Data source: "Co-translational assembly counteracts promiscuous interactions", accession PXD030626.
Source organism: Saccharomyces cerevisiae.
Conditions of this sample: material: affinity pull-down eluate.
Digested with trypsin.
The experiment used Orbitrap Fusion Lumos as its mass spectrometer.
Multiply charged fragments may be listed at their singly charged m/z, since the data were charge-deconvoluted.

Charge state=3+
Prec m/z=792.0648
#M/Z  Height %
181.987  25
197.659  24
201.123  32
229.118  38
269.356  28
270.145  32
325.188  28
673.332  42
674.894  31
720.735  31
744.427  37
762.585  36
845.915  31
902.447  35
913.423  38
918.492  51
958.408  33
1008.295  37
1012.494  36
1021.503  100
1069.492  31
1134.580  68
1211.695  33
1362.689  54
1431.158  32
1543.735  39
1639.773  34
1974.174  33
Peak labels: 744.427 (y7), 918.492 (y9), 1021.503 (y10), 1134.580 (y11), 1362.689 (y13), 913.423 (b9), 1012.494 (b10), 1543.735 (b15), 201.123 (y2-NH3), 673.332 (y13-NH3++), 229.118 (int(VE))
Candidate: VNAEALEDAVVEICSSLQVDAAK
How sure: 0.90
Modifications: none; Chemical formula: C100H168N26O38S; Theoretical neutral mass: 2373.1734 Da; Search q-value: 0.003; Organism: Saccharomyces cerevisiae; Measured neutral mass: 2373.173 Da; Order not shown by the fragments: V1-A9, V11-E12, L17-K23